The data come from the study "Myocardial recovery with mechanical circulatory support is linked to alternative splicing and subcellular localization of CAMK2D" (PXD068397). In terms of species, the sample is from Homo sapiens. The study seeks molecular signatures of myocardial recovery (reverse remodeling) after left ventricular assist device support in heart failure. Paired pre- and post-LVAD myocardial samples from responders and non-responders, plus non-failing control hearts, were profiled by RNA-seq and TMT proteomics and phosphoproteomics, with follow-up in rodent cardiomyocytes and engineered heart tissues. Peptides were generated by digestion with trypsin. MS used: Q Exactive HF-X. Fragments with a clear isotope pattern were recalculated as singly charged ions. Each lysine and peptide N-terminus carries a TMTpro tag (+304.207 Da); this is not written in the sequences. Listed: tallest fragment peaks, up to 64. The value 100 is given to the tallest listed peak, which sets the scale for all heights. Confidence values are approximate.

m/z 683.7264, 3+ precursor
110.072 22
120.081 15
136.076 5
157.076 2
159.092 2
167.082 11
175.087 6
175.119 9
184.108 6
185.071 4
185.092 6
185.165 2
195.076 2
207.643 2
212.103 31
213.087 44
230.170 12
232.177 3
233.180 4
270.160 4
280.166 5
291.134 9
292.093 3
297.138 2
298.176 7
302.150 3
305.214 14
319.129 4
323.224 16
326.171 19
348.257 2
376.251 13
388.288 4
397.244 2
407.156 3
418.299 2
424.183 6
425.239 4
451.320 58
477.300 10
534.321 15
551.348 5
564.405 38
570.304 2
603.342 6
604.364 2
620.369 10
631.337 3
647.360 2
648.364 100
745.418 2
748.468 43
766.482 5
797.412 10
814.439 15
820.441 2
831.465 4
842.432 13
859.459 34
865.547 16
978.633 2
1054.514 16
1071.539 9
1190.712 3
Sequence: ATGNPNPDIVW(ox)LK (0.90)
Modifications: oxidation on W11
Mass error: +1.1 ppm
Matched intensity: 72%
Backbone bonds with an ion: 11 of 12
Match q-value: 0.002
Source protein: Titin (TTN, Q8WZ42)
Fragment ions:
y1 451.320
y2 564.405
y3 766.482
y4 865.547
y5 978.633
y7 1190.712
b1 376.251
b2 477.300
b3 534.321
b4 648.364
b5 745.418
b6 859.459
b8 1071.539
y3-H2O 748.468
b4-NH3 631.337
b6-NH3 842.432
b8-NH3 1054.514
a1 348.257
a4 620.369
a6 831.465
int NP-CO 184.108
int PD-CO 185.092
int NP 212.103
int PD 213.087
int VW(ox) 302.150
int PDI 326.171
int PNPD 424.183
int PDIV 425.239
imm. W 159.092
intact tag 305.214